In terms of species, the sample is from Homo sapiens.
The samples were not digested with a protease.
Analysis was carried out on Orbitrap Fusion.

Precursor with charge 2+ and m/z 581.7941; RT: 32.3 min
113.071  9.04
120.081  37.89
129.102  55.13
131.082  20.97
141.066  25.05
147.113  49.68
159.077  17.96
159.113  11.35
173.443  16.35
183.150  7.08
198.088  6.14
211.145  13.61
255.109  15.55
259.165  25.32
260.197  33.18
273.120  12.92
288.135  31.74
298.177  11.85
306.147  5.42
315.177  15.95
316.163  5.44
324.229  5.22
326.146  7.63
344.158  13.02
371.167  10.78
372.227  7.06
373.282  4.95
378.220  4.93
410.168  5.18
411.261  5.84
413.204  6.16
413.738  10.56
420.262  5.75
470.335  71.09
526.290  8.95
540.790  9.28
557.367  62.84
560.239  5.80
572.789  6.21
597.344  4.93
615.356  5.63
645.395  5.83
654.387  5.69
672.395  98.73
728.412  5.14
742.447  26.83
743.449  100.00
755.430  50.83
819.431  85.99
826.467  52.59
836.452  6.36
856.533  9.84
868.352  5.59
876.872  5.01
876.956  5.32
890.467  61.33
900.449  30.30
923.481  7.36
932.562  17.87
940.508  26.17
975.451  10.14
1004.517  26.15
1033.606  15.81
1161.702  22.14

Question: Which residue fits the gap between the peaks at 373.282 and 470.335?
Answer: The residue mass of proline (P) is 97.053, which matches the gap of 97.053.

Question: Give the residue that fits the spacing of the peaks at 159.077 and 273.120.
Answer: The residue matching the gap of 114.043 is asparagine (N), residue mass 114.043.

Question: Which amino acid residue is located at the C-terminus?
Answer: K, lysine.

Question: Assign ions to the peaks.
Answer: y6 = 672.395 | y7 = 819.431 | y4 = 470.335 | y5 = 557.367 | y8 = 890.467 | y1-H2O = 129.102 | y8-CH4SO = 826.467 | y7-CH4SO = 755.430 | y1 = 147.113 | y2 = 260.197 | y9-CH4SO = 940.508 | y9 = 1004.517 | b2-H2O = 141.066 | a2 = 131.082 | b2 = 159.077 | b3-H2O = 255.109 | internal PL = 211.145 | b4 = 344.158 | b3 = 273.120 | internal SPL = 298.177 | b4-H2O = 326.146 | internal PL-CO = 183.150 | parent-H2O(2+) = 572.789 | internal DSPL = 413.204 | internal SPLL = 411.261 | y6-H2O = 654.387 | a4 = 316.163 | internal PLL = 324.229 | y3 = 373.282

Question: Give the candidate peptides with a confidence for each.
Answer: GTNAM(+15.99)DSPLLK (99%)

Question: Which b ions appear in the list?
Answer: b2, b3 and b4.

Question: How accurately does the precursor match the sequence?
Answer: m/z calculated: 581.7923. Resulting error: +3.2 ppm.

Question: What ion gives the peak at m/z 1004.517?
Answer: m/z 1004.517 is assigned as y9, that is, the last 9 residues (NAMDSPLLK), charge 1+.